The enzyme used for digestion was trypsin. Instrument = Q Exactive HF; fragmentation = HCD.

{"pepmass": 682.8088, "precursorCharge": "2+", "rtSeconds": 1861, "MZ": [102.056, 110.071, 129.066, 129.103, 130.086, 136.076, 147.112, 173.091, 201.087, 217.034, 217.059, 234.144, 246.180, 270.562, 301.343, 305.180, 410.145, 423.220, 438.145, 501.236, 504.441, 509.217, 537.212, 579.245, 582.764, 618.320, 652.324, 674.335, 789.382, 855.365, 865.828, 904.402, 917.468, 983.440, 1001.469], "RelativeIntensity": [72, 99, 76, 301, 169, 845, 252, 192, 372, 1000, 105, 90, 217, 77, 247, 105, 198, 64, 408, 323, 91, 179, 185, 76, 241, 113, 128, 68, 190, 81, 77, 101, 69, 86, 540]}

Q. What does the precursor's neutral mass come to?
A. A neutral mass of 1363.603 Da follows from (m/z − 1.00728) × 2.

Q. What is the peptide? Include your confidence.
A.
1) EAYPDHTQFEK 99%

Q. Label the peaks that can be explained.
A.
136.08 → immonium Y
1001.47 → y8
201.09 → b2
501.24 → y8++
129.10 → y1-H2O
147.11 → y1
582.76 → y9++
173.09 → a2
789.38 → y6
130.09 → y1-NH3
652.32 → y5
904.40 → y7
110.07 → immonium H
983.44 → y8-H2O
579.25 → PDHTQ internal
102.06 → a1
423.22 → y3

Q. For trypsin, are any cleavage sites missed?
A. No site was missed.

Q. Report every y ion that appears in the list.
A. y1, y3, y5, y6, y7, y8 and y9.

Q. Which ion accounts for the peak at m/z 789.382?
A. m/z 789.382 is labelled y6, which refers to the last 6 residues (HTQFEK), charge 1+.

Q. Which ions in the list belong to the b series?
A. b2.